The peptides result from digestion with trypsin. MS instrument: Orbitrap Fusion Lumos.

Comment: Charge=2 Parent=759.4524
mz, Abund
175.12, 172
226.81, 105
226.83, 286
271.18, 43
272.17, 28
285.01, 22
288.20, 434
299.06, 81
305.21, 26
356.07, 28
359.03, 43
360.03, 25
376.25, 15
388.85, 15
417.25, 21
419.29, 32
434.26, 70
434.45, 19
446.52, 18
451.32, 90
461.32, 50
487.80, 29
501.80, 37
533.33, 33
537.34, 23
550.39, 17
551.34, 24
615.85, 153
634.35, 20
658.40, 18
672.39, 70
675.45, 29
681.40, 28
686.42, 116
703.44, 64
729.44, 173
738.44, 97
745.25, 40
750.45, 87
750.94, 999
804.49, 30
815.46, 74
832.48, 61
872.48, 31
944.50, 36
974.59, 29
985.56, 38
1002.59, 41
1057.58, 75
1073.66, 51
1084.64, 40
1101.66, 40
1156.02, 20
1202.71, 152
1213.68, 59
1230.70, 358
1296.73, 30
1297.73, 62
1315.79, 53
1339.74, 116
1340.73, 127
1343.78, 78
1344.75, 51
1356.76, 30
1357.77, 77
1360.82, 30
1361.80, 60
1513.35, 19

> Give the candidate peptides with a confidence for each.
(+304.21)-RLEEGLVELR (confidence 0.99)

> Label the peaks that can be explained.
y1: 175.12
y2-NH3: 271.18
y2: 288.20
intact tag: 305.21
y3: 417.25
b1: 461.32
b6++: 501.80
b7++: 551.34
b8++: 615.85
b9++: 672.39
a3: 675.45
y6: 686.42
b3: 703.44
precursor-H2O++: 750.45
precursor-NH3++: 750.94
a4: 804.49
y7: 815.46
b4: 832.48
b5-NH3: 872.48
y8: 944.50
a6: 974.59
b6-NH3: 985.56
b6: 1002.59
y9: 1057.58
a7: 1073.66
b7-NH3: 1084.64
b7: 1101.66
a8: 1202.71
b8-NH3: 1213.68
b8: 1230.70
a9: 1315.79
b9: 1343.78